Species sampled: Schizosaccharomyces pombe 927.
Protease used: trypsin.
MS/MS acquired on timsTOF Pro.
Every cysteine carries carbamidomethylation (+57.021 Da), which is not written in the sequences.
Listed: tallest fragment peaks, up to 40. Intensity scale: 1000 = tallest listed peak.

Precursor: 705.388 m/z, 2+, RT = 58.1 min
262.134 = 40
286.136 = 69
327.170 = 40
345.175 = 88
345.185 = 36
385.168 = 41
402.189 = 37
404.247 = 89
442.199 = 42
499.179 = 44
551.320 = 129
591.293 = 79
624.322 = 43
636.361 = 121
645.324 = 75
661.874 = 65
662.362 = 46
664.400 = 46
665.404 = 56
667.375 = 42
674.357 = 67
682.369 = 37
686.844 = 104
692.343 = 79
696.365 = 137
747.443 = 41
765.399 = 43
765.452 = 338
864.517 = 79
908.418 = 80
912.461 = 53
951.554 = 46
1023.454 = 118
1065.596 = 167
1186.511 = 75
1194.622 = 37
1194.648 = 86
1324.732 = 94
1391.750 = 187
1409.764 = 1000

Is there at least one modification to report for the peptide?
No, none to report.

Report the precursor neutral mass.
Take the m/z, subtract 1.00728, multiply what remains by 2, and you get 1408.761 Da.

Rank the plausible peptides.
1) SKENSVTLFGSIK - 0.99

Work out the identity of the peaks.
b3-H2O (327.170), b3 (345.175), y4 (404.247), b4-NH3 (442.199), y5 (551.320), b6 (645.324), y12^2 (661.874), y6 (664.400), y7-H2O (747.443), y7 (765.452), y8 (864.517), y9 (951.554), y10 (1065.596), y11 (1194.648), precursor (1409.764)

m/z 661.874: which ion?
m/z 661.874 is assigned as y12^2, that is, the last 12 residues (KENSVTLFGSIK), charge 2+.